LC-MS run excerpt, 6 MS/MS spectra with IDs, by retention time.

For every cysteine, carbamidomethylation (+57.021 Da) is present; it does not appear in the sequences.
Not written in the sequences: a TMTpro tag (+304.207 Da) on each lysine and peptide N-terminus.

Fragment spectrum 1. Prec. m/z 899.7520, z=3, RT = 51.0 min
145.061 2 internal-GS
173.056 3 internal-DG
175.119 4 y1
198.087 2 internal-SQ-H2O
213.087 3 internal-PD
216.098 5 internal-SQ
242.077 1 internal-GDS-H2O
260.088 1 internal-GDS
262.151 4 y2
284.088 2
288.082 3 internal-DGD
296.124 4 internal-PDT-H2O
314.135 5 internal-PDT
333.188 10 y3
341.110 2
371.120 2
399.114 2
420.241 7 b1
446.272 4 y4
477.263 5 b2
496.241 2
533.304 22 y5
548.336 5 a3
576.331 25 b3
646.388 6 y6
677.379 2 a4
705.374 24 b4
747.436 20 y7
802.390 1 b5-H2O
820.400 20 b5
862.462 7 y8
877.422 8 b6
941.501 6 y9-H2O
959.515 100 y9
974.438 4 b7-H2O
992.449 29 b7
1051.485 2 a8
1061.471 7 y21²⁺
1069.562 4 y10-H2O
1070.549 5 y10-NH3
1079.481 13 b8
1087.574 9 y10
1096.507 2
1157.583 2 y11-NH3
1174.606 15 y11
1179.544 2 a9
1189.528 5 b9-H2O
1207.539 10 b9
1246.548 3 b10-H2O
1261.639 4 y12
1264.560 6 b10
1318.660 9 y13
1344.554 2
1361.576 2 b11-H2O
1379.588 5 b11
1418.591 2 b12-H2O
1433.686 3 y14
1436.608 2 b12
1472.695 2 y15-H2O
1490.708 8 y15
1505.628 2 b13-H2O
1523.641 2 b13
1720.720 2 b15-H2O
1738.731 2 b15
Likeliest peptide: DGVEDGDSQGDGSSQPDTISIASR 0.99

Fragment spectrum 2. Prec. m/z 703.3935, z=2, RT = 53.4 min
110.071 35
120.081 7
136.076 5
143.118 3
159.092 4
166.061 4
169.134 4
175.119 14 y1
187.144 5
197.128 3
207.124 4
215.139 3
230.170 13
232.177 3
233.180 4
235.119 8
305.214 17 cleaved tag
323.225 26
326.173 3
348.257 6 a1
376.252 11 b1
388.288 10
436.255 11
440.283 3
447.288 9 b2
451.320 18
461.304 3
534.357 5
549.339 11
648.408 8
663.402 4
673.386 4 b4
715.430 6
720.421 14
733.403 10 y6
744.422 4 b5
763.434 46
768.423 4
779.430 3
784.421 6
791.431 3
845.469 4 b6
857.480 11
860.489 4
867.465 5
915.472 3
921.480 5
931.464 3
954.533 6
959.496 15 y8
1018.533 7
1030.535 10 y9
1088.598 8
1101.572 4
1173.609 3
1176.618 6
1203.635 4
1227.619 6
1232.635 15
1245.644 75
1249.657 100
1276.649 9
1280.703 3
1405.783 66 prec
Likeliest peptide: AAPEATLCLR 0.90

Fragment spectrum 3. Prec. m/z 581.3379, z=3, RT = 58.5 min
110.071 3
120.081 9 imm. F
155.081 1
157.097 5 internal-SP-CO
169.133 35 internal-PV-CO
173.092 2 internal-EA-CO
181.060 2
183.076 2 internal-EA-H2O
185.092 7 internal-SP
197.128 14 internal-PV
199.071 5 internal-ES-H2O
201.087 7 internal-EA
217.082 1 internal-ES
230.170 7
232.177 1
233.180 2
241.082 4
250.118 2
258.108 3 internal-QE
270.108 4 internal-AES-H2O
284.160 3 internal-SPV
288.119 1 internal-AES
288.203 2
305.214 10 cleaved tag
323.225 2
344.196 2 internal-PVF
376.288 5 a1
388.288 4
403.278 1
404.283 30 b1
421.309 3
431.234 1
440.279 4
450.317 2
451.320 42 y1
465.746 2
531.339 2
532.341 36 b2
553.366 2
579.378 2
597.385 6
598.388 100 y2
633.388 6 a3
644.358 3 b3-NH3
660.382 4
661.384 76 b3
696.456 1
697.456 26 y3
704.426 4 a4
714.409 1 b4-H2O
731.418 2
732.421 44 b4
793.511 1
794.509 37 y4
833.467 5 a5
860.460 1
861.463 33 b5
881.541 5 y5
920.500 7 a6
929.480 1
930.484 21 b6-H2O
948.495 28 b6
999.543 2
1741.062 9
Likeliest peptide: VQEAESPVFK 0.99

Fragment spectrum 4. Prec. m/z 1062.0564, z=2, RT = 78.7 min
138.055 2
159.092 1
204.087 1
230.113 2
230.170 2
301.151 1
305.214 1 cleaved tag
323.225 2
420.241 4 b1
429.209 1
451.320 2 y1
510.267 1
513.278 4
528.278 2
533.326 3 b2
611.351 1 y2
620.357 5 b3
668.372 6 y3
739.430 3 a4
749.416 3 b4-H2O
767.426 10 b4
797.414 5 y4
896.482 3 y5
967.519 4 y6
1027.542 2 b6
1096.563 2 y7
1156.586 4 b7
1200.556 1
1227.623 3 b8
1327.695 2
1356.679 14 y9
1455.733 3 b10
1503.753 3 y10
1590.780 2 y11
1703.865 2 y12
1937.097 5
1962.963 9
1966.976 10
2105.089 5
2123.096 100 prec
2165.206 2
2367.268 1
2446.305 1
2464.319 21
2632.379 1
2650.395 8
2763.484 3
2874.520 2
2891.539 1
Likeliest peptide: DLSFPYEAVEGCK 0.99

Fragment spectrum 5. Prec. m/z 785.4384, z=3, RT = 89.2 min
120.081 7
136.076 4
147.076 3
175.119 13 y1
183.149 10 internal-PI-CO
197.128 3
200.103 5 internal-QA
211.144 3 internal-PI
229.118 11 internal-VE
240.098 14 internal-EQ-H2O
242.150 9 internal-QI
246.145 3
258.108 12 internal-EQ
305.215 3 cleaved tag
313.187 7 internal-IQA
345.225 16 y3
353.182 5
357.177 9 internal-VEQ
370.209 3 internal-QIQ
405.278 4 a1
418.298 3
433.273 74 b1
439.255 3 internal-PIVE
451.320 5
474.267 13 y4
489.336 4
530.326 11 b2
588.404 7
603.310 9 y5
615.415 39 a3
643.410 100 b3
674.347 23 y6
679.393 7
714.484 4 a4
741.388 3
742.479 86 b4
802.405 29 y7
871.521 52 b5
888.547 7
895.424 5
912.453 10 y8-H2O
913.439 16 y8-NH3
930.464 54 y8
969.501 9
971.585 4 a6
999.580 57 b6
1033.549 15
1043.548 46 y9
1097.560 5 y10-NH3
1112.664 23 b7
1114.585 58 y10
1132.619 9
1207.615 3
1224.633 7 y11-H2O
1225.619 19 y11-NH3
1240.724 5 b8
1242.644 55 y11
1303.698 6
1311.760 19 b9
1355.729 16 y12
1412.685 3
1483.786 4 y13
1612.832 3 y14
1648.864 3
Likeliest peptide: QPIVEQIQAIQQAEEGLR 0.99

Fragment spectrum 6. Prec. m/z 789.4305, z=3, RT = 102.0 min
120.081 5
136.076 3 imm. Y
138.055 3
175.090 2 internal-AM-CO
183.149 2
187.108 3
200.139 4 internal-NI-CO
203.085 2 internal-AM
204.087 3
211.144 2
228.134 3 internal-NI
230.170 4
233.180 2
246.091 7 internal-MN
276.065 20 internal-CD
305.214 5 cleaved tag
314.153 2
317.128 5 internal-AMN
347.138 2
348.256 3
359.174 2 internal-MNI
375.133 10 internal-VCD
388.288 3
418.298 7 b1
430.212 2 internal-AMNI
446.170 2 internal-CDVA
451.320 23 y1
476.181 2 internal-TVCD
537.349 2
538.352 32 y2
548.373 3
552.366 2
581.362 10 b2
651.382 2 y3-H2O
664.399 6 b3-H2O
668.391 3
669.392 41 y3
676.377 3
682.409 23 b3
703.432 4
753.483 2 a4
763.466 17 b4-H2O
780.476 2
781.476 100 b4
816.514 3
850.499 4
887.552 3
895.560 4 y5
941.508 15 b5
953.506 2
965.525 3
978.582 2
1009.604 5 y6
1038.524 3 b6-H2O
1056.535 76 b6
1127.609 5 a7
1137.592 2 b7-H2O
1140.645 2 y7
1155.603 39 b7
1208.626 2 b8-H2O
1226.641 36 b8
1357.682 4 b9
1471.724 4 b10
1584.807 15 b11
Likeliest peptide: LYTVCDVAMNIIMSK 0.99

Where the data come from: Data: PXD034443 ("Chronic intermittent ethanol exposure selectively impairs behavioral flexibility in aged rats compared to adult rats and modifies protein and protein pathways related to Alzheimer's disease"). In terms of species, the sample is from Rattus norvegicus. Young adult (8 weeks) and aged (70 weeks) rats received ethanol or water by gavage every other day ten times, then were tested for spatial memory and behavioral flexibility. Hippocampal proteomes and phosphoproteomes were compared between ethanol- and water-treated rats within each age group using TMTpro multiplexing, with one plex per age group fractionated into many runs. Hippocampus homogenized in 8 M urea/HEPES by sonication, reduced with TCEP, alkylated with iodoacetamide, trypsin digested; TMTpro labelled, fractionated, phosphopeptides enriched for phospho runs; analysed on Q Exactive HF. Sample conditions: material: hippocampus; time: young adult (8 weeks old at start); tmt mix: ethanol gavage and water gavage rats; fraction: 23. The proteins were cleaved with trypsin. Note that the instrument was Q Exactive HF.